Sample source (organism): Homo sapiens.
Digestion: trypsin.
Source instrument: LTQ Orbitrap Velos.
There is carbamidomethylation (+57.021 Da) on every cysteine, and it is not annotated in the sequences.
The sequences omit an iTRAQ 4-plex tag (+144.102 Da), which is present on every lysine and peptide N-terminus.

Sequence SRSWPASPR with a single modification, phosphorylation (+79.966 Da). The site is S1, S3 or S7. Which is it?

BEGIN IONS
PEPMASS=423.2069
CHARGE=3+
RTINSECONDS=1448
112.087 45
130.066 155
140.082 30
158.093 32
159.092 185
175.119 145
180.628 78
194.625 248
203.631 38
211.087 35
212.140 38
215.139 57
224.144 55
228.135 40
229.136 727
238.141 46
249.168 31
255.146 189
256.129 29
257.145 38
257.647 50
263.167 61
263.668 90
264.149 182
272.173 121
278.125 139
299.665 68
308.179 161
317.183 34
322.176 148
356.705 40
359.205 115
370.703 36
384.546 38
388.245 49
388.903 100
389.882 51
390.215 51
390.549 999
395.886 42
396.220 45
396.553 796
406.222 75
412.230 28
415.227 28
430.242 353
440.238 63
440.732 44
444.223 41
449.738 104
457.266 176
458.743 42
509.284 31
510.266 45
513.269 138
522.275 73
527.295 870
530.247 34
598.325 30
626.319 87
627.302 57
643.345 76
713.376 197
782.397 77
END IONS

Evidence: b(2) 2+ at 194.625 and b(2) at 388.245. Fits S3. Does not fit S1. Placement on S3 fits y(4) at 430.242, y(5) at 527.295 and y(6) at 713.376; placement on S7 does not. The site is S3, that is, SRS(+79.97)WPASPR.

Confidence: very strong
Interpreted peaks:
112.087: imm R-NH3
158.093: y(1)-NH3
159.092: imm W
175.119: y(1)
194.625: b(2) 2+
229.136: b(3)-H3PO4 2+
255.146: y(2)-NH3
256.129: internal PAS
264.149: y(5) 2+
272.173: y(2)
278.125: b(3) 2+
322.176: b(4)-H3PO4 2+
359.205: y(3)
370.703: b(5)-H3PO4 2+
388.245: b(2)
390.549: precursor-H3PO4 3+
406.222: b(6)-H3PO4 2+
412.230: y(4)-H2O
430.242: y(4)
449.738: b(7)-H3PO4 2+
457.266: b(3)-H3PO4
509.284: y(5)-H2O
510.266: y(5)-NH3
527.295: y(5)
643.345: b(4)-H3PO4
713.376: y(6)
782.397: y(7)-H3PO4